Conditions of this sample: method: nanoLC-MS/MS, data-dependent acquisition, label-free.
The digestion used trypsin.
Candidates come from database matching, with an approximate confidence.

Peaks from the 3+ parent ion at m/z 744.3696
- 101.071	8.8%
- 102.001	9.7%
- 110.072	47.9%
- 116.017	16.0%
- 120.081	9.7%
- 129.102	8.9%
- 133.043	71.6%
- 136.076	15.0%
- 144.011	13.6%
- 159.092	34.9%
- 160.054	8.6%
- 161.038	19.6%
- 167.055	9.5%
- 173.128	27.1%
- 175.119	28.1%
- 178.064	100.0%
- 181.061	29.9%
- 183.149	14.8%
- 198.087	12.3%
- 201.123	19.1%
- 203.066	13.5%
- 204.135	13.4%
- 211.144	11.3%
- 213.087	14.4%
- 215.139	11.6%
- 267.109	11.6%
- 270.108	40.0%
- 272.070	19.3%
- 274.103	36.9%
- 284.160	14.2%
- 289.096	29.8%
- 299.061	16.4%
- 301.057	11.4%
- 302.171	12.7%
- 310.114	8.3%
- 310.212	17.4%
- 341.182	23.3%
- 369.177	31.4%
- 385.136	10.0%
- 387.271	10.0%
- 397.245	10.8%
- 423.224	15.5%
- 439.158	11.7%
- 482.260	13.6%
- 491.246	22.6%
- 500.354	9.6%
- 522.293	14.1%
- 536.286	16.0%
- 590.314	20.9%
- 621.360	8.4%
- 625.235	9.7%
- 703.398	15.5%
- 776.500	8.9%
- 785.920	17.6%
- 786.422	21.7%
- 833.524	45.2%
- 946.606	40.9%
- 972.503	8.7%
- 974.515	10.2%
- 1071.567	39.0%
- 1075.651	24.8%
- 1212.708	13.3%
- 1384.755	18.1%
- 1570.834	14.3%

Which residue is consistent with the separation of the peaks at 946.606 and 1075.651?
The two peaks differ by 129.045; this matches glutamate (E), residue mass 129.043.

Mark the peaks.
175.119 [y1], 387.271 [y3], 500.354 [y4], 776.500 [y6], 833.524 [y7], 946.606 [y8], 1075.651 [y9], 1212.708 [y10], 1384.755 [y12], 1570.834 [y13], 785.920 [y13^2+], 289.096 [b2], 272.070 [b2-NH3], 133.043 [a1], 274.103 [SDA internal], 310.114 [GDH internal], 439.158 [GDHE internal], 101.071 [Imm-Q], 110.072 [Imm-H], 136.076 [Imm-Y], 159.092 [Imm-W], 786.422 [y13^2+ iso1]

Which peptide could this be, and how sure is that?
C[Carbamidomethyl]QSDAVWGDHEIGYLLLVR
Match confidence: 99%
Also possible: none in contention

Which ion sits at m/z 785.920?
Peak at m/z 785.920, assigned y13^2+: the last 13 residues (WGDHEIGYLLLVR), charge 2+.

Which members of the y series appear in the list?
y1, y3, y4, y6, y7, y8, y9, y10, y12 and y13.

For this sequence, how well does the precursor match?
The calculated value is m/z 744.3686, and the resulting error is +1.3 ppm.